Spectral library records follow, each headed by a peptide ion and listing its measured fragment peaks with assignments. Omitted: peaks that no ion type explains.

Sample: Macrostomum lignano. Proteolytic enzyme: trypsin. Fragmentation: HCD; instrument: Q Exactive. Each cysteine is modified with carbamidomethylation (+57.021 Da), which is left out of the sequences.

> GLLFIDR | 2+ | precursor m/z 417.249
112.0873 4 immonium R-NH3
120.0811 82 immonium F
143.1181 93 a2
158.0923 5 y1-NH3
171.1129 35 b2
175.1192 56 y1
233.1650 28 internal-LF-CO
261.1604 12 internal-LF
273.1196 13 y2-NH3
284.1971 10 b3
290.1460 8 y2
332.1941 1 y5++
386.2035 7 y3-NH3
403.2303 51 y3
408.2412 2 p-H2O++
532.2888 1 y4-H2O
533.2726 2 y4-NH3
550.2990 100 y4
663.3835 55 y5
ID confidence: high, 98%

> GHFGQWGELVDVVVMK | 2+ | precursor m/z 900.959
101.0715 5 immonium Q
104.0534 6 immonium M
110.0718 10 immonium H
120.0811 6 immonium F
129.1025 20 y1-H2O
130.0866 10 y1-NH3
147.1129 23 y1
159.0918 6 immonium W
167.0930 22 a2
171.1489 2 internal-VV-CO
187.0715 2 internal-GE
187.1078 2 internal-VD-CO
195.0879 100 b2
199.1444 5 internal-VV
215.1030 4 internal-VD
260.1428 4 y2-H2O
278.1536 34 y2
298.2133 2 internal-VVV
300.1552 2 internal-GEL
314.1713 6 internal-VDV
324.1455 10 b3-H2O
328.1871 5 internal-LVD
333.1562 6 internal-FGQ
342.1561 33 b3
377.2221 19 y3
399.1779 8 b4
413.2393 2 internal-VDVV
476.2906 12 y4
499.2423 5 a5
527.2363 14 b5
575.3599 8 y5
613.7836 4 b11++
663.3182 4 b12++
685.3209 4 a6
690.3861 6 y6
713.3156 11 b6
789.4541 3 y7
984.4729 3 a9
1012.4626 8 b9
1088.6061 9 y10
1111.5361 6 b10
1226.5634 14 b11
1274.6810 7 y11
1325.6245 9 b12
1424.6949 7 b13
1459.7522 4 y13
1606.8358 6 y14
ID confidence: high, 99%

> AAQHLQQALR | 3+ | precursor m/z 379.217
101.0716 17 immonium Q
110.0718 100 immonium H
112.0874 9 immonium R-NH3
115.0871 60 a2
143.0816 22 b2
158.0925 20 y1-NH3
175.1192 80 y1
288.2031 21 y2
337.1625 12 internal-AQH
359.2398 19 y3
433.2539 18 y7++
470.2742 10 y4-NH3
487.2990 33 y4
598.3291 14 y5-NH3
615.3566 31 y5
711.4161 8 y6-NH3
728.4428 41 y6
865.5020 13 y7
ID confidence: high, 99%

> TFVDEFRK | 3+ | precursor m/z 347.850
102.0556 1 immonium E
112.0872 2 immonium R-NH3
120.0811 100 immonium F
129.1025 13 y1-H2O
130.0863 4 y1-NH3
147.1128 7 y1
187.1076 4 internal-VD-CO
215.1030 3 internal-VD
217.0825 1 internal-DE-CO
219.1495 21 internal-FV-CO
221.1287 28 a2
245.0763 2 internal-DE
247.1442 2 internal-FV
249.1235 1 b2
281.1613 4 y4-H2O++
286.1875 1 y2-NH3
388.2121 1 y6-H2O++
397.2146 4 y6++
433.2216 1 internal-EFR
450.2831 11 y3
548.2502 1 internal-DEFR
579.3238 8 y4
694.3527 27 y5
793.4196 2 y6
ID confidence: high, 99%

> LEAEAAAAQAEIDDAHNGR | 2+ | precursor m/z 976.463
143.0817 9 internal-AA
175.1193 14 y1
183.0765 9 internal-EA-H2O
200.1032 9 internal-AQ
201.0873 53 internal-EA
214.1191 18 internal-AAA
215.1393 27 a2
232.1406 19 y2
243.1342 74 b2
272.1243 65 internal-AEA
285.1559 9 internal-AAAA
312.1183 14 internal-EAE-H2O
314.1709 59 b3
330.1298 15 internal-EAE
343.1613 34 internal-AEAA
346.1831 27 y3
401.1677 21 internal-EAEA
425.2023 9 b4-H2O
443.2141 26 b4
483.2422 28 y4
486.2564 11 a5
496.2412 10 b5-H2O
514.2516 23 b5
554.2802 100 y5
557.2953 9 a6
567.2769 8 b6-H2O
585.2887 29 b6
638.3159 9 b7-H2O
656.3267 27 b7
669.3073 63 y6
727.3632 14 b8
784.3314 39 y7
897.4173 34 y8
1026.4611 52 y9
1097.4988 93 y10
1207.5479 20 y11-H2O
1208.5332 27 y11-NH3
1225.5573 60 y11
1296.5946 92 y12
1367.6316 74 y13
1438.6685 41 y14
1509.7111 23 y15
ID confidence: high, 99%